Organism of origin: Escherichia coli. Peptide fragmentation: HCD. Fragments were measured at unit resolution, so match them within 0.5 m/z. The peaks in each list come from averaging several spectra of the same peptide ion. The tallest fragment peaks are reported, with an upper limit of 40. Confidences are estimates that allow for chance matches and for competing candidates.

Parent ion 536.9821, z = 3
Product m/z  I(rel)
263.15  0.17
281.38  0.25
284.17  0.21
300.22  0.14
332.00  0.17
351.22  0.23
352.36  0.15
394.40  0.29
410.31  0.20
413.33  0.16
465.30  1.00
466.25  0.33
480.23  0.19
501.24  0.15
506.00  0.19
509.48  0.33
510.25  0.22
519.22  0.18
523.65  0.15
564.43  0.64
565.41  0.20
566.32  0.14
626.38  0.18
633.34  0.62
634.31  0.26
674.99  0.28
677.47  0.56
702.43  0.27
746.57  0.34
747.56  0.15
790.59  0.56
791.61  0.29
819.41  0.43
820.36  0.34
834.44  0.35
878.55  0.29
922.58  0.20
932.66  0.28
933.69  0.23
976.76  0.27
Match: NHVNPAWLIGLL[Label:13C(6)]QK (99%)
Modified residues: a heavy SILAC label on L12 | Elemental formula: C69[13C]6H119N21O18 | Calculated mass: 1607.9243 Da | Explained intensity: 54% | From protein: Transcription-repair-coupling factor (mfd, P30958) | Location: 1093-1106 | Stretches of unproven order: N1-V3, P5-A6, G10-L11, L12-K14
Fragment matches: 351.22 b3, 394.40 y3, 410.31 b7^2, 465.30 b4, 466.25 b4+i, 523.65 b9^2, 564.43 y5, 565.41 y5+i, 633.34 b6, 634.31 b6+i, 677.47 y6, 790.59 y7, 791.61 y7+i, 819.41 b7, 932.66 b8, 976.76 y8